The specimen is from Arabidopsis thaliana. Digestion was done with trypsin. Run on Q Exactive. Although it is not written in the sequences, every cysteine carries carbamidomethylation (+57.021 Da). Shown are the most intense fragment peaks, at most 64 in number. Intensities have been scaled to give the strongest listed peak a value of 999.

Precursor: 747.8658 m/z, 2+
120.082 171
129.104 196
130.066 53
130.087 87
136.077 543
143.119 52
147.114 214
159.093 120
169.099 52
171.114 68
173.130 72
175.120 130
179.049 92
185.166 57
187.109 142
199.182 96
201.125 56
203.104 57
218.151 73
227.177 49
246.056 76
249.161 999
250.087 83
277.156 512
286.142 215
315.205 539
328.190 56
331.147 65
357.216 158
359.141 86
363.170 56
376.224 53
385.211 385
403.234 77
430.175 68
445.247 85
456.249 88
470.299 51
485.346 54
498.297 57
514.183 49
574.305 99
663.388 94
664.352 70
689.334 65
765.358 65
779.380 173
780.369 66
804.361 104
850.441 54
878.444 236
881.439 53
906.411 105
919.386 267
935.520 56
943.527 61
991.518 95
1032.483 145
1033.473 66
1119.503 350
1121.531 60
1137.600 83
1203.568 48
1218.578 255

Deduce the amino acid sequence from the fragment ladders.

Neutral precursor mass: 1493.717 Da, from m/z 747.8658 at charge 2+.

y series, read from the C-terminus, beginning at water plus a proton (19.018):
y1 147.114: +128.096 = K
y2 218.151: +71.037 = A
y3 315.205: +97.054 = P
y5 574.305: +259.100 = possibly C(+57.02) + V, or M + Q
y6 689.334: +115.029 = D
y7 804.361: +115.027 = D
y8 919.386: +115.025 = D
y9 1032.483: +113.097 = L/I
y10 1119.503: +87.020 = S
y11 1218.578: +99.075 = V
The last y ion falls 276.15 short of MH+, which corresponds to possibly L/I + Y

From a start of one proton (1.007), the b ions read from the N-terminal end:
b2 277.156: +276.149 = possibly L/I + Y
b3 376.224: +99.068 = V

The steps fix [gap 276.149]VSLDDD[gap 259.100]PAK, where a mass stands for residues that they leave open. L stands for leucine or isoleucine, which have the same mass.

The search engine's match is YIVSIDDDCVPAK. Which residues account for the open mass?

The gap of 276.149 is YI, calculated 276.147.
The gap of 259.100 is C[+57.0215]V, calculated 259.099.
Calculated mass 1493.707 Da; observed 1493.717 Da.

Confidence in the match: 99%
Labelled peaks: 147.114 -> y1, 218.151 -> y2, 315.205 -> y3, 574.305 -> y5, 689.334 -> y6, 804.361 -> y7, 919.386 -> y8, 1032.483 -> y9, 1119.503 -> y10, 1218.578 -> y11, 277.156 -> b2, 376.224 -> b3, 129.104 -> y1-H2O, 130.087 -> y1-NH3, 201.125 -> y2-NH3, 445.247 -> b4-H2O, 249.161 -> a2, 169.099 -> PA internal, 187.109 -> VS internal, 136.077 -> imm. Y